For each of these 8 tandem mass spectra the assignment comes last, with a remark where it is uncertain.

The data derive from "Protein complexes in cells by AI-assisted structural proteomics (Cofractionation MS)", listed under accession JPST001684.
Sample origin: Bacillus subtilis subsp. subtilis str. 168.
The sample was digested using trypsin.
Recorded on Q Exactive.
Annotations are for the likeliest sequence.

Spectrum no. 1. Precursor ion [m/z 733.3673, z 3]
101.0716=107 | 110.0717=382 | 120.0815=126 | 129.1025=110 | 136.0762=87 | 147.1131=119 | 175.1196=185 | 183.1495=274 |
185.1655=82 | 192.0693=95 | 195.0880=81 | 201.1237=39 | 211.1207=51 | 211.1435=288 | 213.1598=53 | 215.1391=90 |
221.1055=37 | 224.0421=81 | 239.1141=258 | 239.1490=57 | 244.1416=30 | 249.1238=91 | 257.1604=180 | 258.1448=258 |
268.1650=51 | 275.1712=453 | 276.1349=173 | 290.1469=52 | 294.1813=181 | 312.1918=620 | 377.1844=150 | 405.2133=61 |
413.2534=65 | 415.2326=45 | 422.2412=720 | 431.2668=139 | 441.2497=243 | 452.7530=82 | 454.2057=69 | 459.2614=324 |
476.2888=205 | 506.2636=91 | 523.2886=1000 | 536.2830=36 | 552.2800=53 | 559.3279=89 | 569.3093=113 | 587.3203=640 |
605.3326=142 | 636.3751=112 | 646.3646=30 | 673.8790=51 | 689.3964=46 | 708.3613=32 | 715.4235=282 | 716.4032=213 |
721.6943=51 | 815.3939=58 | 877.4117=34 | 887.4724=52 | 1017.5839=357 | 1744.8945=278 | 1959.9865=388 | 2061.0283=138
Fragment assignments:
312.1918 IPT internal
1959.9865 y17
110.0717 H immonium
1017.5839 y8
459.2614 IPTF internal
1744.8945 y15
239.1141 b2
175.1196 y1
294.1813 IPT-H2O internal
276.1349 b5 2+
2061.0283 y18
120.0815 F immonium
101.0716 Q immonium
559.3279 y4
452.7530 y7 2+
454.2057 b4
290.1469 y2
887.4724 y7-NH3
211.1207 a2
673.8790 y11 2+
221.1055 b2-H2O
Plausible peptides:
1) HTSQPADDTLDIPTFLRN[+0.9840]R (confident)

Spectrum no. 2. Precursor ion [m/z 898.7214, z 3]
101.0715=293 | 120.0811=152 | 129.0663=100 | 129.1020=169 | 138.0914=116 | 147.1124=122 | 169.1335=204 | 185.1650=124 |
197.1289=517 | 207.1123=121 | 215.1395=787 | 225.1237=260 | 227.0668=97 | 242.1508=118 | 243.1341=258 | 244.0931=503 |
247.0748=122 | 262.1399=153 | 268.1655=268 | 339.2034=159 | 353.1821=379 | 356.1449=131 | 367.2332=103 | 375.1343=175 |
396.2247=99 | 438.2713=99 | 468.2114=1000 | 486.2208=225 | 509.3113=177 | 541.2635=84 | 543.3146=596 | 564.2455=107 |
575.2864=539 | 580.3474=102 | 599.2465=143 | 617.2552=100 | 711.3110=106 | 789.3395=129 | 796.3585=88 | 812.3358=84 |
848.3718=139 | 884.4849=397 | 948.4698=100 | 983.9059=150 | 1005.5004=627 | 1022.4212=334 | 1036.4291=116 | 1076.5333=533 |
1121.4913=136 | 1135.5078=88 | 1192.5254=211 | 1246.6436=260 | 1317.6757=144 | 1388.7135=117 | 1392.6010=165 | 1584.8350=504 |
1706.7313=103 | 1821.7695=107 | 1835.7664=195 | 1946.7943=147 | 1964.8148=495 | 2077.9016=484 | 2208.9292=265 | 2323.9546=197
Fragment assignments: none
Plausible peptides: unknown

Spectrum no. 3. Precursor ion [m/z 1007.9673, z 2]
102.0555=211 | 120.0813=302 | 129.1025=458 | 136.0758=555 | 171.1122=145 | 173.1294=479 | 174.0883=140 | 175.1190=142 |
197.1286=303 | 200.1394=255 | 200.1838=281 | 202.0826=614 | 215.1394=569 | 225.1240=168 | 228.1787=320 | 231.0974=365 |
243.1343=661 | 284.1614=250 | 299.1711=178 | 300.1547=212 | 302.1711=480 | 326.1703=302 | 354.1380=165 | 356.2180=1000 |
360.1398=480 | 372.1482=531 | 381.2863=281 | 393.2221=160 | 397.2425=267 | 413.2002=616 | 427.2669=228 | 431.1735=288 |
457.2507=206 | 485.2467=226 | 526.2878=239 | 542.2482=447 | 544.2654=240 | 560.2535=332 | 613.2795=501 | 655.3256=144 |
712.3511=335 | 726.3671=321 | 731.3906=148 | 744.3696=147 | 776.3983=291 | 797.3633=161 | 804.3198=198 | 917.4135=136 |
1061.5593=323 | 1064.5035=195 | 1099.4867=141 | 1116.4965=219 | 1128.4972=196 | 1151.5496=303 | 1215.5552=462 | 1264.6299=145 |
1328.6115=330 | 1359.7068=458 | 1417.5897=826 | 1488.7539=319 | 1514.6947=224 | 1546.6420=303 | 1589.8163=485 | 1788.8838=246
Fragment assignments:
356.2180 b3
1417.5897 y12
136.0758 Y immonium
129.1025 y1-H2O
560.2535 y4
1546.6420 y13
120.0813 F immonium
1116.4965 y9
300.1547 LEG internal
102.0555 E immonium
457.2507 y3
804.3198 y6
1099.4867 y9-NH3
917.4135 y7
Plausible peptides:
1) LIELEGDEQALEDCFYK (probable)

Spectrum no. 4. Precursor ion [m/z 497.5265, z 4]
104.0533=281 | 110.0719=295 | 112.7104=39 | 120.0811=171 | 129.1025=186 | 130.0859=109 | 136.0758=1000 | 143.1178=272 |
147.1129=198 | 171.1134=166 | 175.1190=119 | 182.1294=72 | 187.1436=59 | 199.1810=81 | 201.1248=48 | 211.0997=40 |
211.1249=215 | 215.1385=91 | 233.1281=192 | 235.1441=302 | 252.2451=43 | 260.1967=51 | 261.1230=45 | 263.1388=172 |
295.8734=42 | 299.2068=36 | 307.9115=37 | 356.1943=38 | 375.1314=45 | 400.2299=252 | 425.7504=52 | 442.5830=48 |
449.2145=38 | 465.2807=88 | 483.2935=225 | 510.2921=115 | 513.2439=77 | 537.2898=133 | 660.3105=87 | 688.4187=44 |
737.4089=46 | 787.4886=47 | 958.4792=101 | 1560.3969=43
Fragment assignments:
110.0719 H immonium
104.0533 M immonium
483.2935 b5
147.1129 y1
129.1025 y1-H2O
130.0859 y1-NH3
465.2807 b5-H2O
182.1294 b2-H2O
187.1436 y3 2+
260.1967 y2
787.4886 y7
688.4187 y6
356.1943 b7 2+
449.2145 PDVH internal
299.2068 b3
Plausible peptides:
1) KAVPSMPDVHHVSLDLLK selected as M+1 (probable)

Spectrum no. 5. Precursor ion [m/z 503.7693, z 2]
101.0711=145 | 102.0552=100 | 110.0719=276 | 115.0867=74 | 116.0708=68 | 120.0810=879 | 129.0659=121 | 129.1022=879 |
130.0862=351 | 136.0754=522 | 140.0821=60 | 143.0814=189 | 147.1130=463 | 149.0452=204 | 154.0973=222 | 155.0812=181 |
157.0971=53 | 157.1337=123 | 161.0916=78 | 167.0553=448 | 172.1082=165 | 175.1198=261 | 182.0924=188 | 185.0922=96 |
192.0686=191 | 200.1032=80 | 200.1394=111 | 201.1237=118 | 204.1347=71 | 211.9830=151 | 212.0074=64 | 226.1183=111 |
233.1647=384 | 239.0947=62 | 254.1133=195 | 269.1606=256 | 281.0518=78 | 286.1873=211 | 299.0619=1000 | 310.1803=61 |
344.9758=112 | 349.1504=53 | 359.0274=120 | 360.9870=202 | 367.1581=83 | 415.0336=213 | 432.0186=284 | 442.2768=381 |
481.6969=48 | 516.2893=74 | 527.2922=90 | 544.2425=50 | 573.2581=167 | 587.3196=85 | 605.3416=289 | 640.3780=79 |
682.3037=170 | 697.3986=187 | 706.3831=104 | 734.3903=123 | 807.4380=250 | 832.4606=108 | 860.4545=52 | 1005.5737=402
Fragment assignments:
136.0754 Y immonium
442.2768 y4
605.3416 y5
269.1606 y2-NH3
807.4380 y7
286.1873 y2
182.0924 b2-H2O
172.1082 a2
101.0711 a1
706.3831 y6
200.1032 b2
860.4545 y8-H2O
Plausible peptides:
1) QATTYGVPR[+14.0157] (likely)

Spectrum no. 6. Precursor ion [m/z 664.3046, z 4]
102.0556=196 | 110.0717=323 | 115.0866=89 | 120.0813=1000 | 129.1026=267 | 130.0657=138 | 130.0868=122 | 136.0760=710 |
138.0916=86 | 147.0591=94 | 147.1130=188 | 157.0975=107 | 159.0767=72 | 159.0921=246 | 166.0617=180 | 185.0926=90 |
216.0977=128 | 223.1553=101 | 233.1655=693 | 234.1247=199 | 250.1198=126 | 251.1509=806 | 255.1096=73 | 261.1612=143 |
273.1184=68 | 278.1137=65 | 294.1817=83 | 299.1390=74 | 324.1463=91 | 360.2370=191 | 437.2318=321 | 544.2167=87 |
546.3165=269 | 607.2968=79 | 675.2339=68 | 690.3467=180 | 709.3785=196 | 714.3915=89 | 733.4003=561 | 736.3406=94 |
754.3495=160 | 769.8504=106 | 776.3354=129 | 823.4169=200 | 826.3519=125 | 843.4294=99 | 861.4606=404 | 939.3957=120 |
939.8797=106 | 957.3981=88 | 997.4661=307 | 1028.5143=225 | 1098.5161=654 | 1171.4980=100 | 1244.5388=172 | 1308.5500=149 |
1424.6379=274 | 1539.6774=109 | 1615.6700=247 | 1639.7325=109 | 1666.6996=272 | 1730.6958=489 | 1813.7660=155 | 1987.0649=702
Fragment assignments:
251.1509 b2
136.0760 Y immonium
1098.5161 y8
110.0717 H immonium
437.2318 b3
997.4661 y7
1424.6379 y10
546.3165 y4
129.1026 y1-H2O
159.0921 W immonium
823.4169 y6
102.0556 E immonium
709.3785 y5
360.2370 y3
147.1130 y1
1244.5388 y9-NH3
754.3495 b6
130.0868 y1-NH3
1639.7325 y12
769.8504 y11 2+
223.1553 a2
736.3406 b6-H2O
607.2968 b5-H2O
255.1096 GTN-H2O internal
273.1184 GTN internal
Plausible peptides:
1) LHWSTETTGTNYYTC[+71.0371]NYWGRK selected as M+2 (probable)

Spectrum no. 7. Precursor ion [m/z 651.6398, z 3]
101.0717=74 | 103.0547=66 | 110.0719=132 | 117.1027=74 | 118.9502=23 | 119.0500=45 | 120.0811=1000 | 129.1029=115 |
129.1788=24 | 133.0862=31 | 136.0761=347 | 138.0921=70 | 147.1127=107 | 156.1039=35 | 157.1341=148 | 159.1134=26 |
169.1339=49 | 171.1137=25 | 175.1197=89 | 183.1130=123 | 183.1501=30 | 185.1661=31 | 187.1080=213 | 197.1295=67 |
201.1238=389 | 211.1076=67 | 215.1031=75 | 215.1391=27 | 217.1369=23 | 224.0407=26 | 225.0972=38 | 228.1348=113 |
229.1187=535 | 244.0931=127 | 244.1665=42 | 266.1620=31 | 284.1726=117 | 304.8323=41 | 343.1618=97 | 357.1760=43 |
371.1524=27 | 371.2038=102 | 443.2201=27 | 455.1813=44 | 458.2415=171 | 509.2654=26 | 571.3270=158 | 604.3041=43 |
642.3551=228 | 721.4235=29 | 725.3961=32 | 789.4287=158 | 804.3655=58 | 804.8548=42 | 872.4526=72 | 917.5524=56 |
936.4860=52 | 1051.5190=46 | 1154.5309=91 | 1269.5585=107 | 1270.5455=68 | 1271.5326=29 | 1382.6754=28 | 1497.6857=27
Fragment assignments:
120.0811 F immonium
229.1187 b2
201.1238 a2
642.3551 y6
187.1080 DV-CO internal
458.2415 y4
789.4287 y7
571.3270 y5
110.0719 H immonium
244.0931 QD internal
284.1726 y2
129.1029 y1-H2O
228.1348 VQ internal
147.1127 y1
1269.5585 y11
371.2038 y3
343.1618 DVQ internal
1154.5309 y10
215.1031 DV internal
101.0717 Q immonium
211.1076 b2-H2O
804.3655 y14-H2O 2+
936.4860 y8
1051.5190 y9
357.1760 QDL internal
804.8548 y14-NH3 2+
225.0972 SH internal
266.1620 y2-H2O
1497.6857 y13
Plausible peptides:
1) IDVQDLDCDFFALSSHK (probable)

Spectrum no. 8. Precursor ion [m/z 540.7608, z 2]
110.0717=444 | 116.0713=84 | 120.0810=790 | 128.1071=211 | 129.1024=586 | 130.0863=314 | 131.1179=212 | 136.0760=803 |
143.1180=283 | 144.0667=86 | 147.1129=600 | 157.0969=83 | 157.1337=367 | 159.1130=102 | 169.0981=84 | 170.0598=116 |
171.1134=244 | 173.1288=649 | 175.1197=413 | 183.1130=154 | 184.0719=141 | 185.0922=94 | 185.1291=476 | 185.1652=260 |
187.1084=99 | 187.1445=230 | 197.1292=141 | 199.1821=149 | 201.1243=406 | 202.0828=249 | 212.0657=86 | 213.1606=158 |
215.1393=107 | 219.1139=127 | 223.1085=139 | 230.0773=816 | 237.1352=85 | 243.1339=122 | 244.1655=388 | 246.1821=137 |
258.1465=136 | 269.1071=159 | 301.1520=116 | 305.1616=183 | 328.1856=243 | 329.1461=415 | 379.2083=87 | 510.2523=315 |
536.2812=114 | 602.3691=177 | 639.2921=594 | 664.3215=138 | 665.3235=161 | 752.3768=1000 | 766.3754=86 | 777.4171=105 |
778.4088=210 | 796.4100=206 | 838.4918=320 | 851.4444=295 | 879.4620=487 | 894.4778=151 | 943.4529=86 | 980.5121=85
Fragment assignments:
752.3768 y5
230.0773 b2
120.0810 F immonium
639.2921 y4
329.1461 b3
175.1197 y1
851.4444 y6
202.0828 a2
328.1856 DVL internal
301.1520 a3
212.0657 b2-H2O
Plausible peptides:
1) NDVLE[+14.0157]FC[+71.0371]R (unlikely)